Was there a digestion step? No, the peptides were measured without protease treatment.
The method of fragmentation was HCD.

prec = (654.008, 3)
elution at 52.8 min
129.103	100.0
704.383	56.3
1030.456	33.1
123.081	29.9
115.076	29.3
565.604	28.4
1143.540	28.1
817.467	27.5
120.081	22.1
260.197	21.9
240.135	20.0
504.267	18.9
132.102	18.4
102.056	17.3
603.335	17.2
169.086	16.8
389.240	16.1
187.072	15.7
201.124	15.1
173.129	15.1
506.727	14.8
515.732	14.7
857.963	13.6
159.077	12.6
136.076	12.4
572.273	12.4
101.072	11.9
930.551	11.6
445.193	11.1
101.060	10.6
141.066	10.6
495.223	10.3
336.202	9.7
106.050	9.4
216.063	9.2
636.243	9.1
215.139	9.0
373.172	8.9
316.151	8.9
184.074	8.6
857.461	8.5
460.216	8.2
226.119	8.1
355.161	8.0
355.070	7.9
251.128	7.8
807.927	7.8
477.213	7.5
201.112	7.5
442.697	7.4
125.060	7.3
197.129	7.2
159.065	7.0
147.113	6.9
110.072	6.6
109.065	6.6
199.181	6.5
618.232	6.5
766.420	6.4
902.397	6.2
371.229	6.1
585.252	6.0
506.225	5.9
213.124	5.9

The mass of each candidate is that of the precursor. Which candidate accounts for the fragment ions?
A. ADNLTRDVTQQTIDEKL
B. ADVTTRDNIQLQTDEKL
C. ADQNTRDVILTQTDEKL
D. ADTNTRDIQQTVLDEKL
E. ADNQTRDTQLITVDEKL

ADNQTRDTQLITVDEKL, option E.

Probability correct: 0.99
Assignments: y6 = 704.383 | b9 = 1030.456 | b10 = 1143.540 | y7 = 817.467 | y2 = 260.197 | y4 = 504.267 | y1 = 132.102 | imm. E = 102.056 | y5 = 603.335 | y3 = 389.240 | b2 = 187.072 | b9-H2O++ = 506.727 | b9++ = 515.732 | a2 = 159.077 | b10++ = 572.273 | imm. Q = 101.072 | y8 = 930.551 | internal TVDE = 445.193 | internal DEK = 373.172 | internal TVD = 316.151 | internal DEK-H2O = 355.161 | b8-H2O++ = 442.697 | y13++ = 766.420 | b8 = 902.397 | y3-H2O = 371.229